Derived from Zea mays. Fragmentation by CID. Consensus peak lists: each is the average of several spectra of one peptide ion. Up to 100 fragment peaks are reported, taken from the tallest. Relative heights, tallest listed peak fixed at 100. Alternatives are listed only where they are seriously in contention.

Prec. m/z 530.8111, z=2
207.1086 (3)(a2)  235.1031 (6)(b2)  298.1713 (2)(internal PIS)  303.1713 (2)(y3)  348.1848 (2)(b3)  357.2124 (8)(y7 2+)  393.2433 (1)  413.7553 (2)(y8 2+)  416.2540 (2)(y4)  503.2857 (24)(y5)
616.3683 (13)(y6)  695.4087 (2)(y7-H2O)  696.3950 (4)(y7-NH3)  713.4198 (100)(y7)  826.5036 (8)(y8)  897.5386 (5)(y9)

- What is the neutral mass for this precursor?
  Applying (m/z − 1.00728) × 2 yields 1059.608 Da.

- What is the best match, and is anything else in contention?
  YAIPISIAGR
Estimated probability: 0.99

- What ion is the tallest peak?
  m/z 713.4198 represents y7, namely the last 7 residues (PISIAGR), charge 1+.

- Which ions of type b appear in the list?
  b2 and b3.

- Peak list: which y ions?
  y3, y4, y5, y6, y7, y8 and y9.

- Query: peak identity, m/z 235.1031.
  The m/z 235.1031 peak is b2, meaning the first 2 residues (YA), charge 1+.